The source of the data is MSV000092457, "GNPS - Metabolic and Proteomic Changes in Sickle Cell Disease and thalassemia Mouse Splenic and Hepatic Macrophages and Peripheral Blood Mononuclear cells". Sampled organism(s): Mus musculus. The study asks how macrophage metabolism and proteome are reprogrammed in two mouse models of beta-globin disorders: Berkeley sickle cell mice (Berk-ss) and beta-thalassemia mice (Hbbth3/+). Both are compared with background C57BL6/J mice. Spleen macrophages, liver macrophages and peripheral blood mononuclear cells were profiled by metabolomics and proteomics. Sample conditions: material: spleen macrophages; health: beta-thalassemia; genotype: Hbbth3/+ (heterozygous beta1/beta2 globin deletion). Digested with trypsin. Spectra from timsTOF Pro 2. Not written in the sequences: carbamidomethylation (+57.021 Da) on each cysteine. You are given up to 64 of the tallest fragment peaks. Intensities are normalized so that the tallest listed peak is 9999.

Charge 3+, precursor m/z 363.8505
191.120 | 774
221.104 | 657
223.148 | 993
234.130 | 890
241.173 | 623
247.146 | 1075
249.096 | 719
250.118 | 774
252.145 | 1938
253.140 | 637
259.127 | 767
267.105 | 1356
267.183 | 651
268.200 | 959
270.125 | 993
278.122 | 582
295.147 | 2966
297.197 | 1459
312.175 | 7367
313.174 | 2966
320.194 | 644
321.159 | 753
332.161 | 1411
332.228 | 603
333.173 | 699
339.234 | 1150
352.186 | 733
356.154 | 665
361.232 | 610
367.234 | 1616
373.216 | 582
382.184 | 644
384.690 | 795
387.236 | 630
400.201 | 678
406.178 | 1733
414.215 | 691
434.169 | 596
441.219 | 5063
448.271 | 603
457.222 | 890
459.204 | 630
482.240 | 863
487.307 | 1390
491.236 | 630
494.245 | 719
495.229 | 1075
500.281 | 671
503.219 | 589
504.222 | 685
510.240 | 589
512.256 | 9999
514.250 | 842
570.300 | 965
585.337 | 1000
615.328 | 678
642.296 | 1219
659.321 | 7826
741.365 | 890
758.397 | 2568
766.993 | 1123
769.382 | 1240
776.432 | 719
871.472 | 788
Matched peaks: 249.096 internal-EH-18 | 267.105 internal-EH | 295.147 y2-17 | 312.175 y2 | 321.159 y5-18(2+) | 332.161 b3 | 367.234 b4-64 | 441.219 y3 | 494.245 y4-18 | 495.229 y4-17 | 512.256 y4 | 585.337 b6-64 | 642.296 y5-17 | 659.321 y5 | 741.365 y6-17 | 758.397 y6 | 871.472 y7
Peptide call: AM[+15.9949]LVFAEHR
P(correct): 99%
Also possible: nothing close
Elemental formula: C48H76N14O13S
Calculated monoisotopic mass: 1088.5437 Da
Backbone bonds with an ion: 6 of 8
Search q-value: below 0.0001
Taxon: Mus musculus
Measured neutral mass: 1088.530 Da
Residues whose order the peaks leave open: A1-M2, H8-R9